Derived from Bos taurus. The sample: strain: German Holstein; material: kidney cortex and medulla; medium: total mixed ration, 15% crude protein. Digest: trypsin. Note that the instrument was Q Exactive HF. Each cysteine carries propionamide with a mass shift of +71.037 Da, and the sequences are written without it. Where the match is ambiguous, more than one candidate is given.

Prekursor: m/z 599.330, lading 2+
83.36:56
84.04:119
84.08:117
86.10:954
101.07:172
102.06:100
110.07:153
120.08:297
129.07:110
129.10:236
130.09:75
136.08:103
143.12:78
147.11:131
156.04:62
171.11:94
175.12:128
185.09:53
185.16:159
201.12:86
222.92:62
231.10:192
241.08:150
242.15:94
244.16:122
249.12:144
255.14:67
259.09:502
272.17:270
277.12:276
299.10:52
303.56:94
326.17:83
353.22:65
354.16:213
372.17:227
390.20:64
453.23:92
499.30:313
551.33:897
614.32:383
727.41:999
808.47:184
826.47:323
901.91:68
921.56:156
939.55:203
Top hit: EELVLDNIPR
ID confidence: confident, 99%
Also possible: n/a
Mods: none
Calculated mass: 1196.6401 Da
Bonds covered: 7 of 9
Taxon: Bos taurus
Ion assignments: 727.41 is y6, 86.10 is immonium L/I, 259.09 is b2, 614.32 is y5, 826.47 is y7, 499.30 is y4, 272.17 is y2, 372.17 is b3, 354.16 is b3-H2O, 939.55 is y8, 231.10 is a2, 808.47 is y7-H2O, 921.56 is y8-H2O, 241.08 is b2-H2O, 175.12 is y1, 84.04 is immonium E-H2O, 102.06 is a1, 453.23 is b4-H2O, 255.14 is y2-NH3